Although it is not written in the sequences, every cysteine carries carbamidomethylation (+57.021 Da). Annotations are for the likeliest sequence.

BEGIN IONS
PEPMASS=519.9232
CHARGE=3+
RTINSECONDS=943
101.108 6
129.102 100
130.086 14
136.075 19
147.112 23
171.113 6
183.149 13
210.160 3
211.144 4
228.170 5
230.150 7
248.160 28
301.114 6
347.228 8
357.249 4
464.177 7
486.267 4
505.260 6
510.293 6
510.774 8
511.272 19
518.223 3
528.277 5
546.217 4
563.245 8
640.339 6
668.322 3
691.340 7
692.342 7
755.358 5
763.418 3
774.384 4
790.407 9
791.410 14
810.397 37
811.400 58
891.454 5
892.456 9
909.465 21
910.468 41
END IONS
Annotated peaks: [(147.11, "y1 +K"), (505.26, "y5"), (668.32, "y6 +Y"), (755.36, "y7 +S"), (230.15, "b2 +KT"), (486.27, "b5 +GQA"), (640.34, "b7 +PG"), (129.10, "y1-18"), (130.09, "y1-17"), (101.11, "a1"), (136.08, "imm. Y")]
First choice: KTGQAPGYSYTAAN(deam)K
Conf.: probable
Molecular formula: C68H104N18O24
Calculated monoisotopic mass: 1556.7471 Da
Precursor error: +0.4 ppm
Share of listed intensity explained: 36%
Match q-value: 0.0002
Species: Homo sapiens
Stretches of unproven order: K1-T2, G3-A5, P6-G7, T11-N14

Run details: The biological material was derived from Homo sapiens. Conditions of this sample: material: right atrium biopsy; clinical group: mitral valve regurgitation; fraction: 3. The protease here was trypsin. Spectra were recorded on Q Exactive using HCD fragmentation.